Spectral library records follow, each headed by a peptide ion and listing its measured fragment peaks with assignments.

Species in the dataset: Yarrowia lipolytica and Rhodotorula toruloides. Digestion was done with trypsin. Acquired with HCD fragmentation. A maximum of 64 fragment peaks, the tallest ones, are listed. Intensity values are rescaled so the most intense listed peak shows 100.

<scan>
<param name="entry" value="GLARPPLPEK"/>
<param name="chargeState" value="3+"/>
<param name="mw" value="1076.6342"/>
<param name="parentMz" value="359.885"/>
<mass>110.070 120.080 129.101 130.064 130.085 131.137 143.117 147.112 159.091 171.112 175.118 185.164 187.107 197.630 199.107 199.628 211.118 211.179 213.159 227.101 228.144 240.133 245.111 248.154 253.092 254.172 258.144 268.168 276.154 280.202 282.684 288.674 294.146 296.681 308.196 316.696 325.197 337.185 339.226 340.702 341.683 350.689 355.196 373.207 394.255 398.250 418.752 439.277 454.271 464.297 486.290 495.303 507.339 535.334 537.239 560.395 579.261 597.272 662.388 677.444 680.396 733.434 761.429 779.440</mass>
<rel>4 5 23 3 24 15 100 32 4 9 3 10 4 6 18 3 28 6 7 25 19 4 3 37 3 8 14 3 12 3 3 3 3 15 3 4 6 7 5 4 11 33 4 60 9 11 4 7 67 3 3 6 50 78 7 14 5 4 3 3 18 20 28 6</rel>
<ion>"" "" "y1-H2O" "" "y1-NH3" "" "a2" "y1" "" "b2" "" "" "y3++" "" "internal PE-CO" "b4++" "" "" "" "internal PE" "internal AR" "" "" "b5++" "" "" "y2-H2O" "" "y2" "" "" "" "" "b6++" "internal PPL" "" "internal ARP" "" "" "y6++" "" "" "y3-H2O" "y3" "" "b4" "y7++" "" "y8++" "internal RPPL" "y4" "b5" "" "" "" "" "" "" "y6-H2O" "" "y6" "" "" ""</ion>
</scan>
Estimated probability: 99%

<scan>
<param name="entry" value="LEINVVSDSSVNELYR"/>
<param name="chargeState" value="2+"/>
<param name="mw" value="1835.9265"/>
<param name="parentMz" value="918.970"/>
<mass>129.946 139.590 148.216 148.230 148.236 175.119 178.316 214.119 215.139 228.133 243.133 286.998 297.181 313.185 327.201 327.764 342.202 425.247 456.244 470.259 492.279 538.293 541.331 555.320 569.327 623.380 624.676 694.353 880.453 967.486 1082.509 1151.543 1169.542 1250.580 1268.610 1367.676 1481.722</mass>
<rel>3 3 15 8 3 5 9 7 6 8 23 3 4 4 14 4 4 3 14 9 3 4 7 5 14 4 5 5 9 21 30 5 100 6 73 10 12</rel>
<ion>"" "" "" "" "" "y1" "" "internal NV" "a2" "internal IN" "b2" "" "" "internal NVV" "internal INV" "" "" "" "internal EINV" "b4" "" "" "a5" "" "b5" "" "" "y5" "y7" "y8" "y9" "y10-H2O" "y10" "" "y11" "y12" "y13"</ion>
</scan>
Estimated probability: 99%